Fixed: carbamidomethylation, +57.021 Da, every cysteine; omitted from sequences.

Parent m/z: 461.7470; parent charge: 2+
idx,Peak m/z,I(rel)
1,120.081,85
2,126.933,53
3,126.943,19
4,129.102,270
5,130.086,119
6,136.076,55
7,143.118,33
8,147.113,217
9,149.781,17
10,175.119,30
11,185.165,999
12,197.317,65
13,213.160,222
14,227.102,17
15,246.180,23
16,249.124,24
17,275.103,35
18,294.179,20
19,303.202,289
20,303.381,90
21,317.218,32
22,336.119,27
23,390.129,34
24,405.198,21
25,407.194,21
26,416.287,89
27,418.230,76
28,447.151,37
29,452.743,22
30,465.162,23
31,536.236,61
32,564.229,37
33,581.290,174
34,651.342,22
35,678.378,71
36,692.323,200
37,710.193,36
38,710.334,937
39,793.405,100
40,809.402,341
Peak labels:
- 129.102: y1-H2O
- 130.086: y1-NH3
- 136.076: immonium Y
- 147.113: y1
- 185.165: a2
- 213.160: b2
- 246.180: y2
- 303.202: y3
- 336.119: internal YDG
- 405.198: y7++
- 418.230: y4
- 452.743: prec-H2O++
- 465.162: internal EYDG
- 581.290: y5
- 692.323: y6-H2O
- 710.334: y6
- 809.402: y7
Proposed peptide: LVEYDGVK
Confidence in the match: almost certain, 99%
Other possibilities: nothing close
Chemical formula: C42H67N9O14; Explained intensity: 80%; Bond coverage: 7 of 7; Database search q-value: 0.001; Protein: Membrane-associated progesterone receptor component 2 (Pgrmc2, A0A2B4RCS9); Location: 58-65; Taxon: Stylophora pistillata; Precursor neutral mass: 921.479 Da

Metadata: The digesting enzyme was trypsin. Dissociation method: HCD.